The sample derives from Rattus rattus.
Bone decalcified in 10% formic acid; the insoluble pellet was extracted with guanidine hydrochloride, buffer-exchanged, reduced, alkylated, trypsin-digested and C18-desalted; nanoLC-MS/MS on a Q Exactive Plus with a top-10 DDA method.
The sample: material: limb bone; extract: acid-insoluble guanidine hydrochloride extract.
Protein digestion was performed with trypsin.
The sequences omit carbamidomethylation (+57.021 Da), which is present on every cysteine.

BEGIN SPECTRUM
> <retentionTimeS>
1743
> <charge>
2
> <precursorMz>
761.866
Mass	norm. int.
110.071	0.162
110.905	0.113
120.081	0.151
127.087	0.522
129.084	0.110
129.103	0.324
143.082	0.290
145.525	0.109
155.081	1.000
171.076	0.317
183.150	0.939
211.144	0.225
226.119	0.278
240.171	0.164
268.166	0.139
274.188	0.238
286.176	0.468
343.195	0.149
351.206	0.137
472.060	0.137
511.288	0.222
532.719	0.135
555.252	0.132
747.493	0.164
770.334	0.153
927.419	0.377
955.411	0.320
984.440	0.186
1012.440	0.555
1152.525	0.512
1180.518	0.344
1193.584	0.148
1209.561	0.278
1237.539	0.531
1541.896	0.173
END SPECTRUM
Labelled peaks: y3 = 286.176; y4 = 343.195; y6 = 511.288; b10 = 955.411; b11 = 1012.440; b12^2+ = 555.252; b13 = 1180.518; b14 = 1237.539; y3-H2O = 268.166; a10 = 927.419; a11 = 984.440; a13 = 1152.525; a14 = 1209.561; int. GPA = 226.119
First choice: NGDRGETGPAGPAGPIG
Confidence: 0.90
Mods: none | Monoisotopic mass: 1521.7172 Da | Matched intensity: 44% | Bonds covered: 5 of 16